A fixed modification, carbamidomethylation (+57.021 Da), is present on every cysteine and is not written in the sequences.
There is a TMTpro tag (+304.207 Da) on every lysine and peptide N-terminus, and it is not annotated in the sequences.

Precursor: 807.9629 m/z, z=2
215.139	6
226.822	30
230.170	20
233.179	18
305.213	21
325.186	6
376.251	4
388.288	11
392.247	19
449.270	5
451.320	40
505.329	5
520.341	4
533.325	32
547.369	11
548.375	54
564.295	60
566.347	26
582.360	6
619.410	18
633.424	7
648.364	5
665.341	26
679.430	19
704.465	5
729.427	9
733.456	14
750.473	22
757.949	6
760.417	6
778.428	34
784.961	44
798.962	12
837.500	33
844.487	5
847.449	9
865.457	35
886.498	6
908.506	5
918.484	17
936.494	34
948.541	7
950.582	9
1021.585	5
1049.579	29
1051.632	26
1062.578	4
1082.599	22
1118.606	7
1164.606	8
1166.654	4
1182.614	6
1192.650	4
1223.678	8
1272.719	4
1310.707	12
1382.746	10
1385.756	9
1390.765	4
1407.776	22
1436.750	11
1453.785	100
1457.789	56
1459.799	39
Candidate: SGDTLSAIS[Formyl]K
Reliability: 0.90
Molecular formula: C57[13C]14H121N13[15N]4O24; Mass error: -0.6 ppm; Explained intensity: 45%; Bonds covered: 9 of 9; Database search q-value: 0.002; Order not fixed by the main ion series: none
Fragment matches:
mz,ion
215.139,int(TL)
305.213,intact tag
392.247,b1
449.270,b2
451.320,y1
564.295,b3
566.347,y2
665.341,b4
679.430,y3
750.473,y4
760.417,b5-H2O
778.428,b5
798.962,parent-H2O 2+
837.500,y5
847.449,b6-H2O
865.457,b6
908.506,a7
918.484,b7-H2O
936.494,b7
950.582,y6
1021.585,a8
1049.579,b8
1051.632,y7
1164.606,b9
1166.654,y8
1223.678,y9

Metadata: Cleaved with trypsin. Mass spectrometer: Orbitrap Fusion Lumos.